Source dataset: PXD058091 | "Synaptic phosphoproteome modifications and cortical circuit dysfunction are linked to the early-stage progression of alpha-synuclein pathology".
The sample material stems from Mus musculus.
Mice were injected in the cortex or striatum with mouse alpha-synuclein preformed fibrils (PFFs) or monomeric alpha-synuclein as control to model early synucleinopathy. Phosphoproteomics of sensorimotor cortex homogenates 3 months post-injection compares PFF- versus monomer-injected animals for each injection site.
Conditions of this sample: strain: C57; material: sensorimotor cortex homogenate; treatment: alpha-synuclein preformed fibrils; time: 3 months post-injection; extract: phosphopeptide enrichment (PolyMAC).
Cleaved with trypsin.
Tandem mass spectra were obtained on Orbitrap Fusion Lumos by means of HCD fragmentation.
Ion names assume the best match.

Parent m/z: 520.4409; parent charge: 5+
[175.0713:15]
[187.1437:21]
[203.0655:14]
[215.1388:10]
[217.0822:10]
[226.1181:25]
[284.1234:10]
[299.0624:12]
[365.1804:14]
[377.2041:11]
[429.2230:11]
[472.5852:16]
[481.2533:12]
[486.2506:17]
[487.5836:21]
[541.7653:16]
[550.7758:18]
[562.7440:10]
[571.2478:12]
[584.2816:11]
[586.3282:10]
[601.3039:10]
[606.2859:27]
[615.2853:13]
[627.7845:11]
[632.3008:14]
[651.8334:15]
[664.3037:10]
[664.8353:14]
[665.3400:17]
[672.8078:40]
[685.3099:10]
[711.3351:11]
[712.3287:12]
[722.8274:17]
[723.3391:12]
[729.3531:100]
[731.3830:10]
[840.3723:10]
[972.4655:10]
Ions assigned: y6 = 632.3008; y7 +P = 729.3531; y7++ = 365.1804; y8++ +K = 429.2230; y9++ +N = 486.2506; y10++ +E = 550.7758; y11++ +E = 615.2853; y12++ +D = 672.8078; b2 +DS = 203.0655; b10++ = 571.2478; b11++ +L = 627.7845; b12++ +D = 685.3099; y7-H2O = 711.3351; y7-NH3 = 712.3287; y10-H2O++ = 541.7653; y11-H2O++ = 606.2859; y12-NH3++ = 664.3037; b3-H2O = 284.1234; b10-NH3++ = 562.7440; a2 = 175.0713
Best candidate: DSVMHQKDEALDEENKPGGQQDK
Estimated confidence: probable
Modifications: none
Molecular formula: C105H168N32O43S
Precursor mass error: +0.7 ppm
Matched intensity: 58%
Backbone bonds with an ion: 9 of 22
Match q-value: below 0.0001
Protein: Microtubule-associated protein 1A (Map1a, Q9QYR6)
Location: 1369-1391
Protein's organism: Mus musculus
Measured neutral mass: 2597.168 Da